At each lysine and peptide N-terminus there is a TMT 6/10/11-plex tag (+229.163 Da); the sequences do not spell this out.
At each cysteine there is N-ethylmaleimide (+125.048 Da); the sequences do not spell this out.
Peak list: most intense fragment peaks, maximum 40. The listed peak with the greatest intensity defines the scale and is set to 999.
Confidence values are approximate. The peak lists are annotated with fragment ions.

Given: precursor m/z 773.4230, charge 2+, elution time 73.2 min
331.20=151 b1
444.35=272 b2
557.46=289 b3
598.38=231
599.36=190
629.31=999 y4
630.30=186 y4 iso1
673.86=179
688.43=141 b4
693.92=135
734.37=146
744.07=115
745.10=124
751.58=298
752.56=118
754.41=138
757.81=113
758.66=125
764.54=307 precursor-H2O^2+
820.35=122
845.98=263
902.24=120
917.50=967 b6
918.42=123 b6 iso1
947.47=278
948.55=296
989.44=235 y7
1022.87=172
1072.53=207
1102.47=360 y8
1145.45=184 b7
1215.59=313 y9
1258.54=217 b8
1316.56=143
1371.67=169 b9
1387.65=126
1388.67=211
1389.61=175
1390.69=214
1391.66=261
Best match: TIIMNDCIIR
Certainty: confident, 99%
Modifications: only the fixed ones
Molecular formula: C64[13C]4H117N16[15N]O19S2
Theoretical neutral mass: 1544.8258 Da
Precursor error: +3.7 ppm
Bonds covered: 8 of 9
Source protein: Dynactin subunit 5 (Dctn5, Q9QZB9)
Location: 40-49

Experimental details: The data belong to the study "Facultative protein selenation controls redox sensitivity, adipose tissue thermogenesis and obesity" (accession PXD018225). Sample organism: Mus musculus. The digesting enzyme was trypsin. Measured on LTQ Orbitrap Velos (CID). Low-resolution MS/MS; allow 0.5 m/z on fragment masses.